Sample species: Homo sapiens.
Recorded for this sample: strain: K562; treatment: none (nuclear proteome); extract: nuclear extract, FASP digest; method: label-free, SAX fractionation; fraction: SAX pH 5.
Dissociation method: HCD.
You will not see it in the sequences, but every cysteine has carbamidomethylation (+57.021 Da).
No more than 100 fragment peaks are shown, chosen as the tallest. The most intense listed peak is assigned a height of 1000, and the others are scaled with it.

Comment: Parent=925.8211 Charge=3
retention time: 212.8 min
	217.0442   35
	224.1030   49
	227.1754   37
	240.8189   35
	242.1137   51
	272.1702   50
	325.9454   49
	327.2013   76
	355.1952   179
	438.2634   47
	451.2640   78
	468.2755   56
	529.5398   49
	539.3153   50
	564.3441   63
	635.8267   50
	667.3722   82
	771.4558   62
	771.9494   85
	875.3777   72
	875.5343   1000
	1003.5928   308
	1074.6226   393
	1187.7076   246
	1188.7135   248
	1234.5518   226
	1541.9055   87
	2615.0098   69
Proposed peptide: LINTFEGGGCGQPSGILAQPTLLYLR
Probability correct: 90%
Modifications: only the fixed ones
Chemical formula: C124H199N33O37S
Monoisotopic mass: 2774.4425 Da
Error: -0.4 ppm
Organism: Homo sapiens
Order not shown by the fragments: N3-Q12, P13-I16, P20-L22, Y24-R26
Ions assigned:
451.2640  y3
564.3441  y4
875.5343  y7
1003.5928  y8
1074.6226  y9
1187.7076  y10
1541.9055  y14
771.4558  y14 2+
227.1754  b2
1234.5518  b12
224.1030  int. PSG-H2O
242.1137  int. PSG
355.1952  int. PSGI
539.3153  int. PSGILA
1188.7135  y10 M+1